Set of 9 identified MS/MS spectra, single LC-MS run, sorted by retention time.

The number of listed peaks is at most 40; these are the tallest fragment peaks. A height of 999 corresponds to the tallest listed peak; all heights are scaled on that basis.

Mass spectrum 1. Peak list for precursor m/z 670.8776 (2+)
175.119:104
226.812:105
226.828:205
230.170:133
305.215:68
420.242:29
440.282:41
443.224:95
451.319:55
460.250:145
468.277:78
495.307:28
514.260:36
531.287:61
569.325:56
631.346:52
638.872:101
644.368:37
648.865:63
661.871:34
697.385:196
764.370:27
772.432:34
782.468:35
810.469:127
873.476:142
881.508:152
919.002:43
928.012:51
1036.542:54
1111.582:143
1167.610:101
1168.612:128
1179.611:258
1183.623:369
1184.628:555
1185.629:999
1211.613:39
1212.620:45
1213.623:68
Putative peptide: [+304.2071]-YTQIAPTSR
Certainty: 99%
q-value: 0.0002 | Neutral mass: 1339.741 Da | Order not shown by the fragments: P6-S8
Peaks accounted for:
175.119 y1 +R
460.250 y4 +PTS
531.287 y5 +A
644.368 y6 +I
772.432 y7 +Q
873.476 y8 +T
468.277 b1 +[+304.2071]-Y
569.325 b2 +T
697.385 b3 +Q
810.469 b4 +I
881.508 b5 +A
443.224 y4-NH3
514.260 y5-NH3
440.282 a1
782.468 a4
661.871 precursor-H2O 2+
305.215 intact tag

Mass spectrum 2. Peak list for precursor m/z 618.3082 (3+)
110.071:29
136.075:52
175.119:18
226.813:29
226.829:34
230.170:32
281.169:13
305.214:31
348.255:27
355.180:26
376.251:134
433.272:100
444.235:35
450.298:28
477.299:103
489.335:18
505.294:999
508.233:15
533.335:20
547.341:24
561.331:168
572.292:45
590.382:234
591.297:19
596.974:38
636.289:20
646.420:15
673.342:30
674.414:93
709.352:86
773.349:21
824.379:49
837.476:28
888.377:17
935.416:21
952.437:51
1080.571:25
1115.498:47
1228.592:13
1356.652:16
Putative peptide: [+304.2071]-QQLYQDHQWM[+15.9949]R
Certainty: 99%
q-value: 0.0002 | Neutral mass: 1851.903 Da | Order not shown by the fragments: W9-M10
Peaks accounted for:
175.119 y1 +R
508.233 y3 +WM[+15.9949]
636.289 y4 +Q
773.349 y5 +H
888.377 y6 +D
433.272 b1 +[+304.2071]-Q
561.331 b2 +Q
674.414 b3 +L
837.476 b4 +Y
1080.571 b6 +QD
673.342 b8 2+ +HQ
444.235 y3-CH4SO
572.292 y4-CH4SO
709.352 y5-CH4SO
824.379 y6-CH4SO
952.437 y7-CH4SO
1115.498 y8-CH4SO
1228.592 y9-CH4SO
533.335 a2
646.420 a3
596.974 precursor-CH4SO 3+
110.071 imm(H)
136.075 imm(Y)
305.214 intact tag

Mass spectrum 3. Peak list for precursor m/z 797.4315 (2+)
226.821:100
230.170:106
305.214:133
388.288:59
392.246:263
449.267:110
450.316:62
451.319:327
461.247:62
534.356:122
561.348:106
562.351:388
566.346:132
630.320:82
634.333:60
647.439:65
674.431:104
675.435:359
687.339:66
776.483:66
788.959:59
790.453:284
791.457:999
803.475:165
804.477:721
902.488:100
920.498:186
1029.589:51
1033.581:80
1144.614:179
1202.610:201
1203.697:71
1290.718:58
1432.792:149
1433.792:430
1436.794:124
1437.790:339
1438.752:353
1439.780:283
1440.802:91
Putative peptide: [+304.2071]-SPAFTVPESAQR
Certainty: 90%
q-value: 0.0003 | Neutral mass: 1592.848 Da | Order not shown by the fragments: P2-V6, P7-E8, S9-R12
Peaks accounted for:
461.247 y4
687.339 y6 +PE
1202.610 y11
392.246 b1 +[+304.2071]-S
790.453 b5-H2O
305.214 intact tag
Likely co-fragmented peptide: [+304.2071]-SGLIEPQDK[+304.2071] (2+, m/z 797.97): b2 449.267, y1 451.319, b3 562.351, y2 566.346, b4 675.435, y4 791.457, b5 804.477, y5 920.498, b7 1029.589, y6 1033.581, b8 1144.614, y8 1203.697

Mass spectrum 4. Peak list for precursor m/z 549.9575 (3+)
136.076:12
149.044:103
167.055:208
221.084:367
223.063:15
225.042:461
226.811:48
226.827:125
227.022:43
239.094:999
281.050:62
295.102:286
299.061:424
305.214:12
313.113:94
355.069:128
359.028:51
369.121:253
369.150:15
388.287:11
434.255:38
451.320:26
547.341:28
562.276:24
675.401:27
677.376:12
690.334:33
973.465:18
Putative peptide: [+304.2071]-EIQPWQAGQMR
Certainty: 90%
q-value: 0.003 | Neutral mass: 1646.851 Da | Order not shown by the fragments: P4-W5, A7-R11
Peaks accounted for:
562.276 y5
690.334 y6 +Q
973.465 y8 +PW
434.255 b1 +[+304.2071]-E
547.341 b2 +I
675.401 b3 +Q
305.214 intact tag

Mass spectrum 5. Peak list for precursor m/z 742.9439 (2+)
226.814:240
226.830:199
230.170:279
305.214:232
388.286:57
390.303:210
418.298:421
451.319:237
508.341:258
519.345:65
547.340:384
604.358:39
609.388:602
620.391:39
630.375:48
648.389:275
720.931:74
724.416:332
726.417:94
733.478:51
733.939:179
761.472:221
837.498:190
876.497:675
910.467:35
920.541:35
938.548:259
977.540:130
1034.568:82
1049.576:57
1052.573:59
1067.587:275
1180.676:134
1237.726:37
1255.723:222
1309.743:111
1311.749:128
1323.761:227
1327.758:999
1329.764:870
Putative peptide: [+304.2071]-LETLDTGK[+304.2071]
Certainty: 99%
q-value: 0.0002 | Neutral mass: 1483.873 Da | Order not shown by the fragments: none
Peaks accounted for:
451.319 y1 +K[+304.2071]
508.341 y2 +G
609.388 y3 +T
724.416 y4 +D
837.498 y5 +L
938.548 y6 +T
1067.587 y7 +E
418.298 b1 +[+304.2071]-L
547.340 b2 +E
648.389 b3 +T
761.472 b4 +L
876.497 b5 +D
977.540 b6 +T
1034.568 b7 +G
920.541 y6-H2O
1049.576 y7-H2O
630.375 b3-H2O
390.303 a1
519.345 a2
620.391 a3
733.478 a4
733.939 precursor-H2O 2+
305.214 intact tag

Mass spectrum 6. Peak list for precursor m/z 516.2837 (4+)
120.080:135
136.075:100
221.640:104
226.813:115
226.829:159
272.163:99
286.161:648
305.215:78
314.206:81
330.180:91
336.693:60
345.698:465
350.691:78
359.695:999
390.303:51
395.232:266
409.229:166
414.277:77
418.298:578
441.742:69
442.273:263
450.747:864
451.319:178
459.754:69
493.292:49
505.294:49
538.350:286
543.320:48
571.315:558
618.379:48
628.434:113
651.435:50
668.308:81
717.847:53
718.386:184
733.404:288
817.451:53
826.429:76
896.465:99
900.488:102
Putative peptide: [+304.2071]-IPIVGDEHADMEK[+304.2071]
Certainty: 90%
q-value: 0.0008 | Neutral mass: 2061.106 Da | Order not shown by the fragments: P2-I3, G5-A9, D10-E12
Peaks accounted for:
451.319 y1 +K[+304.2071]
826.429 y4 +DME
668.308 y9 2+
717.847 y10 2+ +V
418.298 b1 +[+304.2071]-I
628.434 b3 +PI
390.303 a1
305.215 intact tag
Likely co-fragmented peptide: [+304.2071]-EALDYISK[+304.2071] (3+, m/z 516.30): b2 505.294, y2 538.350, b3 618.379, y3 651.435, b4 733.404, b5 896.465

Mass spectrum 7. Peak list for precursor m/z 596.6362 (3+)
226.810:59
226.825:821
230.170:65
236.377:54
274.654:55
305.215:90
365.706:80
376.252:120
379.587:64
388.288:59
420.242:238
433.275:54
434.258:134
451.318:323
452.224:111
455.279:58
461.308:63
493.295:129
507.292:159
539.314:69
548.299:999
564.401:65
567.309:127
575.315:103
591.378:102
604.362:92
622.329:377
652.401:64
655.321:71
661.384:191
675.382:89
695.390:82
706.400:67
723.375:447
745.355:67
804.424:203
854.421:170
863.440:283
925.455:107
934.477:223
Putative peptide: [+304.2071]-ENISDAMTGLYNR
Certainty: 99%
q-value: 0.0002 | Neutral mass: 1786.887 Da | Order not shown by the fragments: S4-D5, G9-L10, Y11-R13
Peaks accounted for:
452.224 y3 +YNR
622.329 y5 +GL
723.375 y6 +T
854.421 y7 +M
925.455 y8 +A
434.258 b1 +[+304.2071]-E
548.299 b2 +N
661.384 b3 +I
863.440 b5 +SD
934.477 b6 +A
305.215 intact tag

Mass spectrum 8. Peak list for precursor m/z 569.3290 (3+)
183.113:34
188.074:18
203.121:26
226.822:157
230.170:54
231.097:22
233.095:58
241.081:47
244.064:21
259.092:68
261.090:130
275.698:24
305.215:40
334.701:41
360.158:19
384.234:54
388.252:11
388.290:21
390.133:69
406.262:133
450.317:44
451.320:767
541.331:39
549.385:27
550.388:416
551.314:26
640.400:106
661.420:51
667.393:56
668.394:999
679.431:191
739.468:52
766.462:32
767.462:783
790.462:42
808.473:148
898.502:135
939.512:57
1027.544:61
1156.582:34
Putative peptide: [+304.2071]-TYVVMEEVK[+304.2071]
Certainty: 99%
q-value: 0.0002 | Neutral mass: 1704.965 Da | Order not shown by the fragments: Y2-V3
Peaks accounted for:
451.320 y1 +K[+304.2071]
550.388 y2 +V
275.698 y2 2+
679.431 y3 +E
808.473 y4 +E
939.512 y5 +M
406.262 b1 +[+304.2071]-T
668.394 b3 +YV
767.462 b4 +V
898.502 b5 +M
1027.544 b6 +E
1156.582 b7 +E
661.420 y3-H2O
790.462 y4-H2O
551.314 b2-H2O
541.331 a2
640.400 a3
739.468 a4
231.097 int(EE-CO)
233.095 int(ME-CO)
241.081 int(EE-H2O)
259.092 int(EE)
261.090 int(ME)
360.158 int(VME)
390.133 int(MEE)
305.215 intact tag

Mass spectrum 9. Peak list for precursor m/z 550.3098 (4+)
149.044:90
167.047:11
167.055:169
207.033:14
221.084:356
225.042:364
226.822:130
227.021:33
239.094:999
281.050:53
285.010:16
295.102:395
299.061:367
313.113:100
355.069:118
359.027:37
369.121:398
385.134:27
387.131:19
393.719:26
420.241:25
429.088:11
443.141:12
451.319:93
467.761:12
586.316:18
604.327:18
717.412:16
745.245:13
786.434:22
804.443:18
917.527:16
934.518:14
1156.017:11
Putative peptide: [+304.2071]-DPSLSLYAIPDGDVK[+304.2071]
Certainty: 90%
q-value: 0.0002 | Neutral mass: 2197.210 Da | Order not shown by the fragments: P2-S3, Y7-I9, P10-V14
Peaks accounted for:
451.319 y1 +K[+304.2071]
934.518 y6
467.761 y6 2+
420.241 b1 +[+304.2071]-D
604.327 b3 +PS
717.412 b4 +L
804.443 b5 +S
917.527 b6 +L
586.316 b3-H2O
786.434 b5-H2O

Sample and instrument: The protease here was trypsin. Spectrometer: Orbitrap Fusion Lumos.